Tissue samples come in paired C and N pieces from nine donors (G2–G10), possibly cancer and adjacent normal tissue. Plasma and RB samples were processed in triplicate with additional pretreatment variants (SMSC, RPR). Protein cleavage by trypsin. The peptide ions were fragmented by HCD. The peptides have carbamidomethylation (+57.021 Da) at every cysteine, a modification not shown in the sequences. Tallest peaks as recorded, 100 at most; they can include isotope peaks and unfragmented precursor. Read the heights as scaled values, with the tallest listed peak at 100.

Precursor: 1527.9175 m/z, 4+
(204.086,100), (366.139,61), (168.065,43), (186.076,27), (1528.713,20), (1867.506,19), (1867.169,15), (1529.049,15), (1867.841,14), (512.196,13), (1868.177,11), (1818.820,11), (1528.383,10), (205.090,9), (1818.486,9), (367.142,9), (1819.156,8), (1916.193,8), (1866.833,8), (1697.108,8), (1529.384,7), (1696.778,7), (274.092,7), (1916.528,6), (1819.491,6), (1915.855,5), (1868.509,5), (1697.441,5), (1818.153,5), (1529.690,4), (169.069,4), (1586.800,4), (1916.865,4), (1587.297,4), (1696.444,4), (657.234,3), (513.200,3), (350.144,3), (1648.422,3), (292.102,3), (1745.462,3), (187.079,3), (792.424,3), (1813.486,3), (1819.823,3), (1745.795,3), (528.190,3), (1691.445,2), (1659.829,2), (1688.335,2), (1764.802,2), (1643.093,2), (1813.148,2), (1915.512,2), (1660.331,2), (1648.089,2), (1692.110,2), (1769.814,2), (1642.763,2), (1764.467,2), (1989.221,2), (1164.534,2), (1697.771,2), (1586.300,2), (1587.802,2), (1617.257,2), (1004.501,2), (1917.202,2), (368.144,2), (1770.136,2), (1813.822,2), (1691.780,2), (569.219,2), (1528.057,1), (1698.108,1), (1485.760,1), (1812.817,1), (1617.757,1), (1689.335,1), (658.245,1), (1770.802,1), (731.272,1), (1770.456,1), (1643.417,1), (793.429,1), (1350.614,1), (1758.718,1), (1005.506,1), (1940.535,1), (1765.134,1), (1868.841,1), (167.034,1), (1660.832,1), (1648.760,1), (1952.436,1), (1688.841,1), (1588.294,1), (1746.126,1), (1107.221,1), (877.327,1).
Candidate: none found
Measured neutral mass: 6107.641 Da